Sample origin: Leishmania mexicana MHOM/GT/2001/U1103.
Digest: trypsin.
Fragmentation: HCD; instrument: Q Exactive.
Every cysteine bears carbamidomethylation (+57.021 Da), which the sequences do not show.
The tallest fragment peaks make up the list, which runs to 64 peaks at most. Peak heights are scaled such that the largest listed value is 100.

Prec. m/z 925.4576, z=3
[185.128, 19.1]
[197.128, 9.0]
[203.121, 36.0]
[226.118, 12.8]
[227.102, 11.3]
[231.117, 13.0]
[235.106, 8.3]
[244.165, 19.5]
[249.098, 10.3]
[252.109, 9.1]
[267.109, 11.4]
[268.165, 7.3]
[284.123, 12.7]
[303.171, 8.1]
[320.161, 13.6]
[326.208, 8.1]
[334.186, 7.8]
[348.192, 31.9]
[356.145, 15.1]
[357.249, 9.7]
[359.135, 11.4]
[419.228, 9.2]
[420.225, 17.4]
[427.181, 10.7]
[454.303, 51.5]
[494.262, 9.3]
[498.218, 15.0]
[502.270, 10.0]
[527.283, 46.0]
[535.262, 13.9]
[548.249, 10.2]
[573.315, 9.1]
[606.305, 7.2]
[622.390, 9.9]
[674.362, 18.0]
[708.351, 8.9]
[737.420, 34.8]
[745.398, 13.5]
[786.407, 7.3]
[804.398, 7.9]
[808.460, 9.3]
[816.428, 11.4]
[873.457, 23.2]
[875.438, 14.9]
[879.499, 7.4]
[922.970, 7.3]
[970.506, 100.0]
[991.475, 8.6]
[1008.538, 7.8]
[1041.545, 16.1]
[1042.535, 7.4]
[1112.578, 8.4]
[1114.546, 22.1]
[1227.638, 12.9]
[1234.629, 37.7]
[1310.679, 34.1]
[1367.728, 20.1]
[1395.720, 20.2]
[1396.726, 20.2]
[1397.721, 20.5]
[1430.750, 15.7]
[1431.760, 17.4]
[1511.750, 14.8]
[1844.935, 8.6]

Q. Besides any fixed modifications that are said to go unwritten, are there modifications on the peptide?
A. No reportable modification.

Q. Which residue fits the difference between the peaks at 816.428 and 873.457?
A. A gap of 57.029 fits glycine (G), residue mass 57.021.

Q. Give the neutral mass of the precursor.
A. Take the m/z, subtract 1.00728, multiply what remains by 3, and you get 2773.351 Da.

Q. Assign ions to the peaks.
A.
mz,ion
502.270,y5
573.315,y6
674.362,y7
745.398,y8
816.428,y9
873.457,y10
970.506,y11
1041.545,y12
1112.578,y13
1310.679,y15
1397.721,y16
1511.750,y17
1844.935,y20
922.970,y20^2+
231.117,b2
203.121,a2
226.118,internal-APG
334.186,internal-PVH
359.135,internal-DGW
535.262,internal-PVHNS

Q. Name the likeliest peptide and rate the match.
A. MVEDGWLVPVHNSPTAAPGAATAANAAR
Estimated confidence: 99%
Likely interfering peptide: AIYAPVPEEAAPLPGEPK [z=2] - b2 185.128, y2 244.165, b3 348.192, b4 419.228, y5 527.283, y7 737.420, y8 808.460, y10 1008.538, y12 1234.629, y14 1430.750